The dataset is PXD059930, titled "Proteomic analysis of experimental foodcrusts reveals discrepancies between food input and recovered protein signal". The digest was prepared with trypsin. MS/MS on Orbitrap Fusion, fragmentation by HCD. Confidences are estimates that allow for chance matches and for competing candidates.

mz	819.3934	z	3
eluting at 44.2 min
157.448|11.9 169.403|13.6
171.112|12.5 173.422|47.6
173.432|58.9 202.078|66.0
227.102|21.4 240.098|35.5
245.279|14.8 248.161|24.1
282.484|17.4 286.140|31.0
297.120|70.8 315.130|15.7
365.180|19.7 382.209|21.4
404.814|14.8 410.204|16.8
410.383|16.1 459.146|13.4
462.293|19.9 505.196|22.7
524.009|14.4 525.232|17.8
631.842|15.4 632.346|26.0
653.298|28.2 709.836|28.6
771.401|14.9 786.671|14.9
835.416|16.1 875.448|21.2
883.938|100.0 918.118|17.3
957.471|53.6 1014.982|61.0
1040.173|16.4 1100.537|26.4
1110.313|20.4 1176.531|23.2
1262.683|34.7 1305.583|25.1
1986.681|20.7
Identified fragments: y2 248.161, y4 462.293, y11 1262.683, y11²⁺ 631.842, y14²⁺ 835.416, y15²⁺ 883.938, y16²⁺ 957.471, y17²⁺ 1014.982, b3 315.130, b2-H2O 240.098, b3-H2O 297.120, b4-H2O 410.204, b5-H2O 525.232, int(GL) 171.112, int(PE) 227.102, int(GLD) 286.140, int(PEYD) 505.196
Candidate: EQGLDFPEYDGMDRVIELTTK, probability 90%
Chemical formula: C107H166N26O38S
Theoretical neutral mass: 2455.1577 Da
Mass error: +0.3 ppm
Cleavages seen: 8 of 20
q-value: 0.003
Organism: Salmo salar
Precursor neutral mass: 2455.158 Da
Specificity: one end was not made by the enzyme